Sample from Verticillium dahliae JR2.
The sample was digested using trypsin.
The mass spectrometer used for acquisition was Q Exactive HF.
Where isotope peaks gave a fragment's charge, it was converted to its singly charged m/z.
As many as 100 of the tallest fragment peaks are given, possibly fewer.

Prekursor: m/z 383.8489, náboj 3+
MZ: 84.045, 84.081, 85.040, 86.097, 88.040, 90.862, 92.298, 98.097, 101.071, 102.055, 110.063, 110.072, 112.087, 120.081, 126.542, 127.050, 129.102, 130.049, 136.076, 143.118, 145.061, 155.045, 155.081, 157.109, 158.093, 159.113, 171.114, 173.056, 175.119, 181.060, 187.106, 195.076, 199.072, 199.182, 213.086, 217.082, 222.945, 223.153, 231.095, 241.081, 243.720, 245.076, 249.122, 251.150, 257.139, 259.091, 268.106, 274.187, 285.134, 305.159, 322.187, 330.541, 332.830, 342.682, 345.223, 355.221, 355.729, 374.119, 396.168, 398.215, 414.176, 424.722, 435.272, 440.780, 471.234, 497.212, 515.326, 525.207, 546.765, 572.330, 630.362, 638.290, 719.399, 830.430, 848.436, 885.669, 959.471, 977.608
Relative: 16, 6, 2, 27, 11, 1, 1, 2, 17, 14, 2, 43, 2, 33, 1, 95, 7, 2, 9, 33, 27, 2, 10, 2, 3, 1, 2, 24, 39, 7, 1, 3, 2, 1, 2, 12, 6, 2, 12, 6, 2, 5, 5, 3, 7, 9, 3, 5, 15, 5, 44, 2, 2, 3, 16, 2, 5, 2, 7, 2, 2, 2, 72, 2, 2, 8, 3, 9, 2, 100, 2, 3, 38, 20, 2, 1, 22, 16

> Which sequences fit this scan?
GDEEFHLFR [firm]

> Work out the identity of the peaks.
84.045 is imm(E-H2O), 86.097 is imm(L/I), 88.040 is imm(D), 102.055 is imm(E), 110.072 is imm(H), 112.087 is imm(R-NH3), 120.081 is imm(F), 145.061 is a2, 155.045 is b2-H2O, 157.109 is y1-H2O, 158.093 is y1-NH3, 173.056 is b2, 175.119 is y1, 217.082 is int DE-CO, 223.153 is int HL-CO, 241.081 is int EE-H2O, 245.076 is int DE, 251.150 is int HL, 257.139 is int FH-CO, 259.091 is int EE, 285.134 is int FH, 305.159 is y2-NH3, 322.187 is y2, 374.119 is int DEE, 396.168 is int EFH-H2O, 398.215 is int FHL, 414.176 is int EFH, 424.722 is y6++, 435.272 is y3, 572.330 is y4, 719.399 is y5, 830.430 is y6-H2O, 848.436 is y6, 959.471 is y7-H2O

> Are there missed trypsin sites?
No missed sites.

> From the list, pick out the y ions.
y1, y2, y3, y4, y5 and y6.

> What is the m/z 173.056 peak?
The ion observed at m/z 173.056 is b2. It represents the first 2 residues (GD), charge 1+.

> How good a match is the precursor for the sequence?
The calculated m/z equals 383.8490; accordingly, the error equals -0.2 ppm.